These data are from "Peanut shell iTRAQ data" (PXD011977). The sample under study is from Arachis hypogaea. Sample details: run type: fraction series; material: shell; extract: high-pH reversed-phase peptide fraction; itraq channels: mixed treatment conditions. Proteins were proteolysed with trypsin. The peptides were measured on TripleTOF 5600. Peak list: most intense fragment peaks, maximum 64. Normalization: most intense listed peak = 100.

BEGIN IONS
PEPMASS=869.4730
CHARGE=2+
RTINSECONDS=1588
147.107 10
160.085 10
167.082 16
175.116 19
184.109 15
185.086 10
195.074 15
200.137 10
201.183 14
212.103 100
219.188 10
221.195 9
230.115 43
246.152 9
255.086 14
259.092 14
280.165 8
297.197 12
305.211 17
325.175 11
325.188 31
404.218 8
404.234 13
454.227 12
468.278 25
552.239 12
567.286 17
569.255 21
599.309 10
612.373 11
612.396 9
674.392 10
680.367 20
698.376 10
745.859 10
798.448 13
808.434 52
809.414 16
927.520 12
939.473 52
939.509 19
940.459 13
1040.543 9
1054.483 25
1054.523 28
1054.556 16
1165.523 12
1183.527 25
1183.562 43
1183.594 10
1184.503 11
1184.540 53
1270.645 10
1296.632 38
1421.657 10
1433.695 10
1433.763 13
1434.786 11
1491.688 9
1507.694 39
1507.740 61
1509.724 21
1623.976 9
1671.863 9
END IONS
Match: [iTRAQ8plex]-YMVIQ[Deamidated]GEPGAVIR
Reliability: speculative, 35%
Lower-ranked matches: [iTRAQ8plex]-YMVIQGEPGAVIR via the M+1 peak [speculative, 15%]
The 1 Da shift has two readings: isotope or deamidation.
Ions assigned, taking the likeliest candidate: 468.28 -> b1, 680.37 -> b3-H2O, 175.12 -> y1, 305.21 -> whole tag, 798.45 -> y8, 612.37 -> y6, 698.38 -> b3, 1433.70 -> b11-NH3, 1270.65 -> y12, 599.31 -> b2, 1040.54 -> y10